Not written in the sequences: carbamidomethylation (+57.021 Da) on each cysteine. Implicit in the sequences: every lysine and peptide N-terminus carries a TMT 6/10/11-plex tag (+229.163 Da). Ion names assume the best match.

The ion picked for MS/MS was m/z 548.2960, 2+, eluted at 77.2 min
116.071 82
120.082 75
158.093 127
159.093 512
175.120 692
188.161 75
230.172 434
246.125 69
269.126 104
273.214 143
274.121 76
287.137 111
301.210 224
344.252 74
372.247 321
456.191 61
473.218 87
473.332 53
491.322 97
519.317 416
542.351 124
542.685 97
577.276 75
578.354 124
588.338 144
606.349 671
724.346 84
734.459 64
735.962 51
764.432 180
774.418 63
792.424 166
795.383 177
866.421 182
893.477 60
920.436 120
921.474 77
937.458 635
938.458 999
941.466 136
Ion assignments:
175.120: y1
577.276: y4
724.346: y5
795.383: y6
301.210: b1
372.247: b2
519.317: b3
606.349: b4
792.424: b5
921.474: b6
158.093: y1-NH3
287.137: y2-NH3
473.218: y3-NH3
588.338: b4-H2O
774.418: b5-H2O
273.214: a1
344.252: a2
491.322: a3
578.354: a4
764.432: a5
893.477: a6
246.125: internal-SW-CO
274.121: internal-SW
120.082: Imm-F
159.093: Imm-W
230.172: intact tag
Assignment: AAFSWER
Estimated confidence: firm, 99%
Next best: n/a
Precursor mass error: +5.7 ppm; Bond coverage: 6 of 6; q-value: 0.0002; Organism: Desulfitobacterium hafniense

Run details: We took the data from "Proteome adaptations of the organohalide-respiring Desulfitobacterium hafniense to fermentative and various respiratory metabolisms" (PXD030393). Source species: Desulfitobacterium hafniense DCB-2. Sample details: strain: DCB-2; material: cells; extract: OFF-Gel peptide fraction; fraction: 07. Cleaved with trypsin. Acquisition: HCD on Orbitrap Fusion Lumos.